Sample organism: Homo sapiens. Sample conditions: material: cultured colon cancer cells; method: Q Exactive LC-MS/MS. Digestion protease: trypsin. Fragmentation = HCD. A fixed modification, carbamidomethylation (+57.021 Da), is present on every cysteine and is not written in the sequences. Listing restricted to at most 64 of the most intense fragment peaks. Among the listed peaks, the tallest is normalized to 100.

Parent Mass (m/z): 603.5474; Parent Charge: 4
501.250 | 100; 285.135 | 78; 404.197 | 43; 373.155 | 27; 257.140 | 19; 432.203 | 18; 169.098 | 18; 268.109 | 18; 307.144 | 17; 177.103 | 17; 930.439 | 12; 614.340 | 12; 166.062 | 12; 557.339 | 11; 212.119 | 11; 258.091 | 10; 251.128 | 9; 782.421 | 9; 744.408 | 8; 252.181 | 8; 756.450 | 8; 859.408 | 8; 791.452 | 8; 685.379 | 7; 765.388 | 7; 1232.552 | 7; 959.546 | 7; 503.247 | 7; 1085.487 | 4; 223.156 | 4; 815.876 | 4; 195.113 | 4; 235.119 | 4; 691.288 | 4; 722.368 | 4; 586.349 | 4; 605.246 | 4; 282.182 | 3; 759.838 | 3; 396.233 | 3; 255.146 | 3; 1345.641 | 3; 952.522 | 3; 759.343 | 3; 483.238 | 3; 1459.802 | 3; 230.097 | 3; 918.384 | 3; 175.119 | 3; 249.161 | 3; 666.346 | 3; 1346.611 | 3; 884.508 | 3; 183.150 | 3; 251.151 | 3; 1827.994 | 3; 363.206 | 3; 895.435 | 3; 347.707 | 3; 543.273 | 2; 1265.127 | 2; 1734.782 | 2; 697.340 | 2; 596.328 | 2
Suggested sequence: FHFGDSLCTHKGEIPALPPCK
Est. probability: 0.90
PTMs: only the fixed ones
Elemental formula: C108H163N29O30S2
Protein: Mitochondrial-processing peptidase subunit beta (PMPCB, O75439)
Neutral mass: 2410.160 Da
Order taken from the database: F1-H2, G4-S6, L7-I14, C20-K21
Matched peaks: {"y(4)": 501.250, "b(2)": 285.135, "y(3)": 404.197, "a(2)": 257.140, "b(3)": 432.203, "PA internal": 169.098, "y(2)": 307.144, "y(5)": 614.340, "PC internal": 258.091, "y(4)²⁺": 251.128, "y(7)": 782.421, "y(6)": 685.379, "y(7)-NH3": 765.388, "PP internal": 195.113, "b(6)": 691.288, "IPA internal": 282.182, "y(4)-H2O": 483.238, "PC-CO internal": 230.097, "y(11)-H2O²⁺": 596.328}